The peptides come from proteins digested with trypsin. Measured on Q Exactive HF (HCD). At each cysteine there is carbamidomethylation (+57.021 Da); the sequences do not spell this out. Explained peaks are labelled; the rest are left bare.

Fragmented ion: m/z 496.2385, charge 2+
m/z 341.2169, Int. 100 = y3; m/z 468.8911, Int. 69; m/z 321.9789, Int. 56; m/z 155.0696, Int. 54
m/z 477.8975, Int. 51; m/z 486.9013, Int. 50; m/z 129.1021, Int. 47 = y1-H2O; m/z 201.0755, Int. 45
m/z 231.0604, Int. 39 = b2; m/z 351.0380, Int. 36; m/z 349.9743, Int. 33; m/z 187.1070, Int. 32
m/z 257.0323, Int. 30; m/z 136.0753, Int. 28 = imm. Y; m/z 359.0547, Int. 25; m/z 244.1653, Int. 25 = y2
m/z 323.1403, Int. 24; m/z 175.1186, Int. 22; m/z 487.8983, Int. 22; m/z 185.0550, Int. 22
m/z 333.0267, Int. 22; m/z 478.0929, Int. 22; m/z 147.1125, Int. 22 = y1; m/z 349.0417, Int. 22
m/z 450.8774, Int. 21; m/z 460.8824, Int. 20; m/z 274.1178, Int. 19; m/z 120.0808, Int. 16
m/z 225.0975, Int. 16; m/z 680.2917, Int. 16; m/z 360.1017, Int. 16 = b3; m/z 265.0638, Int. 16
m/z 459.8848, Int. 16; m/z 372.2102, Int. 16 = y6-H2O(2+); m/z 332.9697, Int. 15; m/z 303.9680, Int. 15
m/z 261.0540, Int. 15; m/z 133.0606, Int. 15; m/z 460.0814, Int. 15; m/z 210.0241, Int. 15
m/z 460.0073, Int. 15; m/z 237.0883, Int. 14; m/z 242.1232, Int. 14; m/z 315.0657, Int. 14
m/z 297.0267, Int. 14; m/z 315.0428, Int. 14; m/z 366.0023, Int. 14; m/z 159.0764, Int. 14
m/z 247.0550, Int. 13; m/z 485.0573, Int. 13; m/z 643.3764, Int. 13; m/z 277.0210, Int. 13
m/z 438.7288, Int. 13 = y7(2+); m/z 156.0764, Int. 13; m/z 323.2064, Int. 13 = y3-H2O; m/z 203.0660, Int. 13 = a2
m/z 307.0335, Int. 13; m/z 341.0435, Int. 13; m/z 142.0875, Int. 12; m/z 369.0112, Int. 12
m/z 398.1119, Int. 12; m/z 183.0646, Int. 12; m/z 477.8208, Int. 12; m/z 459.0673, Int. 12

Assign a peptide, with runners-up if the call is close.
DDEYKPPK
Confidence in the match: 0.98